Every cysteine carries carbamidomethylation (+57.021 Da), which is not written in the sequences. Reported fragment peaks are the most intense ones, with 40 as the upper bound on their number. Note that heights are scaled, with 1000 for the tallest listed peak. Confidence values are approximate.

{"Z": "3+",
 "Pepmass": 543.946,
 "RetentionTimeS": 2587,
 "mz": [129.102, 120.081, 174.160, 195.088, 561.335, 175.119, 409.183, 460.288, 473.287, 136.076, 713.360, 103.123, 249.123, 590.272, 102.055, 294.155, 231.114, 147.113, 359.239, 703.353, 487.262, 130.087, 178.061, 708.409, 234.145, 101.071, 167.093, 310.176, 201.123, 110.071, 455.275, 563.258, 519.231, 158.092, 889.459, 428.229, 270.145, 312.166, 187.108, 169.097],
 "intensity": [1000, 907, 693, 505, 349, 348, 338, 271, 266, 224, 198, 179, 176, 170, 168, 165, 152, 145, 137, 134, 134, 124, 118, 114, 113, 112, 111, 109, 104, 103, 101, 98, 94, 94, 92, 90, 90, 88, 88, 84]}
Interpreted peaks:
175.119 → y1
487.262 → y5
713.360 → y7
158.092 → y1-NH3
312.166 → y3-NH3
101.071 → a1
102.055 → immonium E
120.081 → immonium F
Leading candidate: QFTEAVLQPEGTPGR (weak, 60%)
Measured neutral mass: 1628.816 Da
Another precursor seems to contribute: GHVDPGEDDFTTALR/3 at m/z 543.92, with b2 195.088, b3 294.155, y3 359.239, b4 409.183, y4 460.288, y5 561.335, b6 563.258, y6 708.409

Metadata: The specimen is from Drosophila melanogaster. The sample: extract: affinity pull-down. For digestion, trypsin was used. Acquisition: HCD on Q Exactive.